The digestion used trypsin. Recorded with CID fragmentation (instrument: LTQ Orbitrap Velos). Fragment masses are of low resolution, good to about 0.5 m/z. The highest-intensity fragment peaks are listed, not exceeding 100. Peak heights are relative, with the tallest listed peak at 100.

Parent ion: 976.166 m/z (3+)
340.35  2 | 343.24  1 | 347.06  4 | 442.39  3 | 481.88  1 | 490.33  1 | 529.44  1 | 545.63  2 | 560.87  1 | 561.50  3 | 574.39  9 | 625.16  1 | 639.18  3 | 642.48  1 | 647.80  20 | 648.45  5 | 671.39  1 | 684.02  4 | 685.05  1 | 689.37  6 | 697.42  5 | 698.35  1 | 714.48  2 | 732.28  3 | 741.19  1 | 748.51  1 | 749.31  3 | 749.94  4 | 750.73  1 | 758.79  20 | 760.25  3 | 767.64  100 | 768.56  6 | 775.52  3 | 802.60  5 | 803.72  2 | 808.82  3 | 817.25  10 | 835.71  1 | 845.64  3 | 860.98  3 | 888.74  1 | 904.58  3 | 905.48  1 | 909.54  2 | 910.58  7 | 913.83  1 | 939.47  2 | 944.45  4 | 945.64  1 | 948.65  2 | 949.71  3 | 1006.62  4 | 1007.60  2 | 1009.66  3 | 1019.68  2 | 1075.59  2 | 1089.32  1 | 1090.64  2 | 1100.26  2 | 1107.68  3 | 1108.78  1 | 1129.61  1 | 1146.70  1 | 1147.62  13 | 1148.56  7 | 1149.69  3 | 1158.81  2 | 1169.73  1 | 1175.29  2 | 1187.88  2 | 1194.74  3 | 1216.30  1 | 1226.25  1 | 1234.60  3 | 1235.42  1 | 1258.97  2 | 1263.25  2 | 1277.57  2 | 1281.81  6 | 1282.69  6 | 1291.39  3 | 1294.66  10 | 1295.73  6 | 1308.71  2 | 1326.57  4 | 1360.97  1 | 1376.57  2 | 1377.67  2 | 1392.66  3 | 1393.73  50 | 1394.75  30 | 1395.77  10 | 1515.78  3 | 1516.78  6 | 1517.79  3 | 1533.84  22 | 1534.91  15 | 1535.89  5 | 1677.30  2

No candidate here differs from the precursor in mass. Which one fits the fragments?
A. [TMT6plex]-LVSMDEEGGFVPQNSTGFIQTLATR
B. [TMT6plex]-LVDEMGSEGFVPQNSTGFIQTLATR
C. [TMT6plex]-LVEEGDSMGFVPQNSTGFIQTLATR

A fits best.

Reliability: 99%
Matched peaks: 442.39 b2+ | 561.50 y5+ | 574.39 b9++ | 647.80 b10++ | 689.37 y6+ | 758.79 y14-H2O++ or y14-NH3++ | 767.64 y14++ | 775.52 b5+ | 802.60 y7+ | 803.72 y7+ M+1 | 817.25 y15++ | 904.58 b6+ | 905.48 b6+ M+1 | 949.71 y8+ | 1006.62 y9+ | 1007.60 y9+ M+1 | 1107.68 y10+ | 1108.78 y10+ M+1 | 1147.62 b9+ | 1148.56 b9+ M+1 | 1194.74 y11+ | 1281.81 b22-H2O++ | 1294.66 b10+ | 1295.73 b10+ M+1 | 1308.71 y12+ | 1393.73 b11+ | 1394.75 b11+ M+1 | 1516.78 y14-NH3+ | 1517.79 y14-NH3+ M+1 | 1533.84 y14+ | 1534.91 y14+ M+1